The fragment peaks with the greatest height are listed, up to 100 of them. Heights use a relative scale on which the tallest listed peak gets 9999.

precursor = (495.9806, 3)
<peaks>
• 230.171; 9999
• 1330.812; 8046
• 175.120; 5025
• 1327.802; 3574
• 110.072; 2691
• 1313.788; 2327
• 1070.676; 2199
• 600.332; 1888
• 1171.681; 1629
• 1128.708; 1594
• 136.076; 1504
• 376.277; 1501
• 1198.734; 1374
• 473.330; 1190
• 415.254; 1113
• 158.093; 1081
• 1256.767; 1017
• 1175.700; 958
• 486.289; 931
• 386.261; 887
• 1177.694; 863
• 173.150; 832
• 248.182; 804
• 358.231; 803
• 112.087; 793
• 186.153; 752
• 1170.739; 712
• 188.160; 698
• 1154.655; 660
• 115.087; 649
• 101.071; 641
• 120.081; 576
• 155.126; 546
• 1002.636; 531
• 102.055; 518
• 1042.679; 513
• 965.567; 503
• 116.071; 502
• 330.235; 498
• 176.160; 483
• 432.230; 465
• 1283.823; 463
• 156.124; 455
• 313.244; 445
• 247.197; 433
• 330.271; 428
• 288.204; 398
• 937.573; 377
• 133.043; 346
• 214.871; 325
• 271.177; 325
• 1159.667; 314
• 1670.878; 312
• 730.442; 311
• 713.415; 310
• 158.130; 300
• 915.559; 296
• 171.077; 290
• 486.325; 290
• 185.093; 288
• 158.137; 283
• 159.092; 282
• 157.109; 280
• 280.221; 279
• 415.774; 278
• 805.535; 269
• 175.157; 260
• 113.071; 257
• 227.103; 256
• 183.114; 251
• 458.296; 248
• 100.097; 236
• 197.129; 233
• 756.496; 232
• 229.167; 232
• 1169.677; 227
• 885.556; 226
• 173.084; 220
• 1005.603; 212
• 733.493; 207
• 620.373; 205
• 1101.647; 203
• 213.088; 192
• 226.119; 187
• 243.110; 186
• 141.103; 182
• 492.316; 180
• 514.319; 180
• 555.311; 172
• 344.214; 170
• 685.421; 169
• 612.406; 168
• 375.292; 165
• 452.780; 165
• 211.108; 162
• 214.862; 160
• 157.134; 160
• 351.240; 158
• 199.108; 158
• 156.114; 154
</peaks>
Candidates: {"[+229.1629]-QGANIK[+229.1629]QLR": "99%"}
Mods: a TMT 6/10/11-plex tag on the N-terminus and a TMT 6/10/11-plex tag on K6
Chemical formula: C59[13C]8H118N18[15N]2O17
Mass error: +0.5 ppm
Bond coverage: 8 of 8
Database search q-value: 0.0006
From protein: Tudor and KH domain-containing protein (TDRKH, Q9Y2W6)
Ion assignments: [(101.071, "Q immonium"), (112.087, "R-NH3 immonium"), (157.109, "y1-H2O"), (158.093, "y1-NH3"), (175.120, "y1"), (230.171, "cleaved tag"), (243.110, "internal-GAN"), (271.177, "y2-NH3"), (288.204, "y2"), (330.235, "a1"), (358.231, "b1"), (415.254, "b2"), (458.296, "a3"), (486.289, "b3"), (492.316, "y6-NH3 2+"), (600.332, "b4"), (685.421, "a5"), (713.415, "b5"), (756.496, "y4-NH3"), (1042.679, "a6"), (1070.676, "b6"), (1128.708, "y8"), (1170.739, "a7"), (1198.734, "b7")]

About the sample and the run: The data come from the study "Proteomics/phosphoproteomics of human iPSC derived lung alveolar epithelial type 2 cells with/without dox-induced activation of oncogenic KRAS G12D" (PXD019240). The sample was taken from Homo sapiens. The proteins had been digested by trypsin. The instrument used was Q Exactive HF-X. Note that fragments of known charge are reported as if singly charged.